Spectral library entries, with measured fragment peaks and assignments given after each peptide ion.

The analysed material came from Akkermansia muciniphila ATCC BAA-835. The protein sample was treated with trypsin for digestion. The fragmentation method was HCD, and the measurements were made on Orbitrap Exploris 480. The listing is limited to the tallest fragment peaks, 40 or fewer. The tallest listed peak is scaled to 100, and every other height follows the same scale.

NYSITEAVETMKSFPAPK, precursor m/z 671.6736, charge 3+
[129.102, 15][y1-H2O]  [136.076, 40][Y immonium]  [146.060, 11]  [173.128, 14][int(SI-CO)]  [191.081, 5]  [201.123, 8][int(SI)]
[226.155, 6][y2-H2O]  [231.098, 10][int(TE)]  [233.092, 18]  [244.165, 46][y2]  [250.119, 100][a2]  [261.087, 11][b2-NH3]
[278.113, 38][b2]  [302.134, 16][int(TEA)]  [347.134, 25][b3-H2O]  [365.145, 10][b3]  [401.203, 7][int(TEAV)]  [412.255, 21][y4]
[484.240, 7]  [502.250, 7]  [559.323, 6][y5]  [568.293, 7][y10^2]  [617.830, 7][y11^2]  [646.356, 14][y6]
[653.349, 18][y12^2]  [717.868, 12][y13^2]  [718.369, 13][y13^2+i]  [768.393, 43][y14^2]  [774.453, 13][y7]  [786.443, 8]
[787.451, 13]  [824.934, 17][y15^2]  [868.453, 37][y16^2]  [905.493, 12][y8]  [954.974, 9]  [1006.539, 23][y9]
[1135.581, 35][y10]  [1234.652, 17][y11]  [1305.689, 13][y12]  [1306.670, 10]
Reliability: 99%

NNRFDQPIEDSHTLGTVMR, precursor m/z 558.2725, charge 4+
[101.071, 24][Q immonium]  [104.053, 19][M immonium]  [110.071, 21][H immonium]  [120.081, 19][F immonium]  [129.102, 17]  [175.119, 19][y1]
[183.149, 49]  [332.662, 22]  [362.639, 12]  [385.195, 12][b3]  [448.742, 13][y8-H2O^2]  [457.749, 18][y8^2]
[472.749, 17]  [479.908, 18]  [485.913, 17][y13^3]  [492.257, 15][y9-H2O^2]  [501.262, 26][y9^2]  [554.280, 16]
[563.297, 63][y5]  [605.287, 25]  [614.293, 69][y11-H2O^2]  [623.297, 82][y11^2]  [630.260, 18][b5-NH3]  [647.289, 97][b5]
[664.314, 12]  [670.829, 13][y12-H2O^2]  [676.385, 55][y6]  [679.840, 46][y12^2]  [719.365, 15][y13-H2O^2]  [728.366, 78][y13^2]
[747.351, 13][a6]  [758.321, 18][b6-NH3]  [775.348, 100][b6]  [777.434, 70][y7]  [841.884, 16]  [914.487, 19][y8]
[1001.519, 16][y9]  [1002.530, 26]  [1116.540, 16][y10]  [1245.597, 17][y11]
Reliability: 99%

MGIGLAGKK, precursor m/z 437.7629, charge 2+
[104.053, 42][M immonium]  [116.071, 3]  [129.102, 10][y1-H2O]  [136.075, 8]  [143.118, 4][int(GI-CO)]  [147.113, 5][y1]
[158.092, 9]  [161.074, 4][a2]  [171.113, 3][int(GI)]  [175.099, 3]  [175.119, 100]  [186.124, 4][int(GK)]
[189.069, 18][b2]  [235.144, 26]  [257.161, 5][int(AGK)]  [263.139, 15]  [275.208, 3][y2]  [321.155, 31]
[332.229, 7][y3]  [338.180, 9]  [343.730, 9][y7^2]  [359.173, 2][b4]  [372.241, 6][y8^2]  [384.263, 2]
[395.232, 2]  [402.212, 10]  [403.269, 13][y4]  [413.763, 6]  [419.240, 3]  [420.224, 22]
[428.751, 2]  [429.246, 3][parent-NH3^2]  [516.351, 6][y5]  [517.347, 2]  [555.363, 2]  [573.371, 70][y6]
[686.455, 20][y7]  [743.477, 74][y8]  [743.647, 3]  [746.422, 2]
Reliability: 99%

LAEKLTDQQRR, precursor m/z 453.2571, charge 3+
[112.087, 3][R-NH3 immonium]  [113.310, 3]  [116.071, 2]  [120.081, 5]  [129.102, 4]  [157.109, 2][y1-H2O]
[157.133, 5][a2]  [158.092, 9][y1-NH3]  [173.129, 8]  [175.099, 3]  [175.119, 100][y1]  [185.128, 4][b2]
[201.124, 2]  [203.117, 7]  [251.121, 26]  [279.116, 17]  [289.133, 17]  [294.172, 5][y4^2]
[306.159, 3]  [380.888, 2]  [402.210, 3][y6^2]  [410.898, 5]  [411.211, 3]  [415.563, 7][y10^3]
[418.191, 27]  [424.587, 4]  [425.264, 3]  [435.219, 5]  [436.201, 40]  [458.751, 6][y7^2]
[515.314, 7]  [515.788, 7]  [522.799, 11][y8^2]  [570.828, 4]  [578.317, 2][y9-H2O^2]  [578.808, 3][y9-NH3^2]
[579.831, 18]  [587.322, 19][y9^2]  [622.839, 18][y10^2]  [623.332, 9]
Reliability: 99%